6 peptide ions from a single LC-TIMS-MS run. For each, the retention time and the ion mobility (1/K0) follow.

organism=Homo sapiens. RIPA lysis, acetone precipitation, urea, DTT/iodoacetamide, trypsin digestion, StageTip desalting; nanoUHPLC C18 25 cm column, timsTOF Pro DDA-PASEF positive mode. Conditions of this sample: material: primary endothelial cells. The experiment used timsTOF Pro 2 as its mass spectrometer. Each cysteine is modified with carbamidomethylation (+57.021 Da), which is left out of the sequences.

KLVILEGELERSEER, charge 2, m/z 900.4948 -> 1/K0 1.183, RT 27.7 min
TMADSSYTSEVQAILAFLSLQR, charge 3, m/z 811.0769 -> 1/K0 1.052, RT 64.0 min
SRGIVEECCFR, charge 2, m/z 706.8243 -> 1/K0 0.983, RT 15.8 min
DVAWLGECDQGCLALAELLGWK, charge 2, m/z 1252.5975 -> 1/K0 1.331, RT 63.4 min
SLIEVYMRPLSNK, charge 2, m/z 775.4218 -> 1/K0 1.078, RT 41.0 min
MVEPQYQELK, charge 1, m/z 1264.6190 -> 1/K0 1.541, RT 20.6 min